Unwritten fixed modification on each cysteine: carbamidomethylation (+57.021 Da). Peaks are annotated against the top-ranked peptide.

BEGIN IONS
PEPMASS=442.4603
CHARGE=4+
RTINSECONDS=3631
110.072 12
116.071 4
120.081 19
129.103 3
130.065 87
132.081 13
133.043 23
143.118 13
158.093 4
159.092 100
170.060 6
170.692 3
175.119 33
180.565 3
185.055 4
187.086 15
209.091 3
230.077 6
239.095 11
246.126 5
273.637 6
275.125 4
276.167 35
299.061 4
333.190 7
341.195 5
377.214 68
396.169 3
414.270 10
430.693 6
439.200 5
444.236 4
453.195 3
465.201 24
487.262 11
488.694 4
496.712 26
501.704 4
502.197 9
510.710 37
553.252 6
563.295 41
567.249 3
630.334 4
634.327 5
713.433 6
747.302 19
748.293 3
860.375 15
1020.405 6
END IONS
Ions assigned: 110.07 (H immonium), 133.04 (C(cam) immonium), 158.09 (y1-NH3), 159.09 (W immonium), 175.12 (y1), 230.08 (b2), 273.64 (y4-NH3 2+), 275.13 (int. HH), 276.17 (y2), 377.21 (y3), 430.69 (b7 2+), 501.70 (b8-H2O 2+), 502.20 (b8-NH3 2+), 510.71 (b8 2+), 563.30 (y4), 567.25 (b9 2+), 634.33 (y5), 747.30 (b6), 860.38 (b7), 1020.41 (b8)
Proposed sequence: DNGWHHICIAWTTR
ID confidence: 99%
Elemental formula: C78H111N25O21S; Calculated monoisotopic mass: 1765.8107 Da; Matched intensity: 58%; Protein: Neuronal pentraxin receptor (NPTXR, O95502); Location: 376-389; Taxon: Homo sapiens; Precursor neutral mass: 1765.812 Da; Residues whose order the peaks leave open: D1-N2, G3-H6

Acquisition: Sample species: Homo sapiens. Sample conditions: material: cerebrospinal fluid; method: label-free nanoLC-MS/MS, Q Exactive DDA Top12. Fragmentation = HCD.